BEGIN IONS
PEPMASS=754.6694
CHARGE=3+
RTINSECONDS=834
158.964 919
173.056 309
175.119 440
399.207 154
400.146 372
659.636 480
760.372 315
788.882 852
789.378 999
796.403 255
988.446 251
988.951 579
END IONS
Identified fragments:
789.38 → y15^2 M+1
788.88 → y15^2
988.95 → y19^2 M+1
175.12 → y1
400.15 → b4
760.37 → y14^2
173.06 → b2
796.40 → y7
988.45 → y19^2
ID: DGNP(+15.99)GNDGPP(+15.99)GRDGQP(+15.99)GHKGER, 0.35
Measured neutral mass: 2260.986 Da

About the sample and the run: Organism of origin: Homo sapiens. Experimental condition: material: Achilles tendon; extract: fascicle (laser capture). Digestion enzyme: trypsin. The experiment used Q Exactive as its mass spectrometer.